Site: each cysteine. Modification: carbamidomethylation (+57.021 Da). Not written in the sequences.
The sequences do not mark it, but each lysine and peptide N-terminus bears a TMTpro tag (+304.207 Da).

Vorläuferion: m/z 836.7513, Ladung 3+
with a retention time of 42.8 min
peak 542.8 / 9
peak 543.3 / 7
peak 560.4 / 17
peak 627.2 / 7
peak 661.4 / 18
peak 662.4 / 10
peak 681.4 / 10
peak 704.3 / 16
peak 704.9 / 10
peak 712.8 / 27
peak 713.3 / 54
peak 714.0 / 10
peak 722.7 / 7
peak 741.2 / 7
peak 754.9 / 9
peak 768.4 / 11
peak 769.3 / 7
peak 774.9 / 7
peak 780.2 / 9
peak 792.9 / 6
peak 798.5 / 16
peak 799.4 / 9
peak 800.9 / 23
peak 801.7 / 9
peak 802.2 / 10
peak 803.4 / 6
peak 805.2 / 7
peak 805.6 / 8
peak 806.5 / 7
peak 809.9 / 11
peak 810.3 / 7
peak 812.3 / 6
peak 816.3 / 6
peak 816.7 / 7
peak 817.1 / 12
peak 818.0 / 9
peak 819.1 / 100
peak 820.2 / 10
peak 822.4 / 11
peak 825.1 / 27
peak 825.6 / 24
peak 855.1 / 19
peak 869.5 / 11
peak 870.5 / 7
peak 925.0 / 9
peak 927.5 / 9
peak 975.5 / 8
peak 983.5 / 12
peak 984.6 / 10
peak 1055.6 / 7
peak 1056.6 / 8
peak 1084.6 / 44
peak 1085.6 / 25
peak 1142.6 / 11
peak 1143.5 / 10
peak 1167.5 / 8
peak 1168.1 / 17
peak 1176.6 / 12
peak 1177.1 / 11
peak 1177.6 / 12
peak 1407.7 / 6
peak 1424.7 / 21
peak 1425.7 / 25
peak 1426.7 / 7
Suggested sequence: VNYSTNTPGQSQEHTGTQVR
ID confidence: very strong
Other contenders: none
PTMs: only the fixed ones
Formula: C98[13C]7H167N31[15N]2O38
Calculated mass: 2507.2325 Da
Precursor mass error: -0.2 ppm
Share of listed intensity explained: 38%
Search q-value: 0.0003
Protein match: Alkaline phosphatase (KY5_4199c, A0A291QCJ4)
Protein positions: 411-430
Organism: Streptomyces formicae
Order not shown by the fragments: V1-Y3, P8-Q10, G16-V19
Ion assignments:
peak 542.8 / 9 = unassigned
peak 543.3 / 7 = y5-NH3+
peak 560.4 / 17 = y5+
peak 627.2 / 7 = unassigned
peak 661.4 / 18 = y6+
peak 662.4 / 10 = y6+ isotope
peak 681.4 / 10 = b3+
peak 704.3 / 16 = unassigned
peak 704.9 / 10 = unassigned
peak 712.8 / 27 = unassigned
peak 713.3 / 54 = y13++
peak 714.0 / 10 = unassigned
peak 722.7 / 7 = unassigned
peak 741.2 / 7 = unassigned
peak 754.9 / 9 = unassigned
peak 768.4 / 11 = b4+
peak 769.3 / 7 = unassigned
peak 774.9 / 7 = unassigned
peak 780.2 / 9 = unassigned
peak 792.9 / 6 = unassigned
peak 798.5 / 16 = y7+
peak 799.4 / 9 = y7+ isotope
peak 800.9 / 23 = unassigned
peak 801.7 / 9 = unassigned
peak 802.2 / 10 = unassigned
peak 803.4 / 6 = unassigned
peak 805.2 / 7 = unassigned
peak 805.6 / 8 = unassigned
peak 806.5 / 7 = unassigned
peak 809.9 / 11 = unassigned
peak 810.3 / 7 = unassigned
peak 812.3 / 6 = unassigned
peak 816.3 / 6 = unassigned
peak 816.7 / 7 = unassigned
peak 817.1 / 12 = unassigned
peak 818.0 / 9 = unassigned
peak 819.1 / 100 = unassigned
peak 820.2 / 10 = unassigned
peak 822.4 / 11 = unassigned
peak 825.1 / 27 = unassigned
peak 825.6 / 24 = unassigned
peak 855.1 / 19 = unassigned
peak 869.5 / 11 = b5+
peak 870.5 / 7 = b5+ isotope
peak 925.0 / 9 = unassigned
peak 927.5 / 9 = y8+
peak 975.5 / 8 = unassigned
peak 983.5 / 12 = b6+
peak 984.6 / 10 = b6+ isotope
peak 1055.6 / 7 = y9+
peak 1056.6 / 8 = unassigned
peak 1084.6 / 44 = b7+
peak 1085.6 / 25 = b7+ isotope
peak 1142.6 / 11 = y10+
peak 1143.5 / 10 = y10+ isotope
peak 1167.5 / 8 = unassigned
peak 1168.1 / 17 = b19++
peak 1176.6 / 12 = unassigned
peak 1177.1 / 11 = unassigned
peak 1177.6 / 12 = unassigned
peak 1407.7 / 6 = y13-NH3+
peak 1424.7 / 21 = y13+
peak 1425.7 / 25 = unassigned
peak 1426.7 / 7 = unassigned

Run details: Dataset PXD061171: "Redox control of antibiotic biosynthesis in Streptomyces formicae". The sample was sourced from Streptomyces formicae. The sample: material: whole-cell biomass; medium: SFM agar; time: 5 days growth. Proteins were subjected to digestion with trypsin. Fragmentation by CID; spectra measured on Orbitrap Eclipse. Low-resolution MS/MS; allow 0.5 m/z on fragment masses.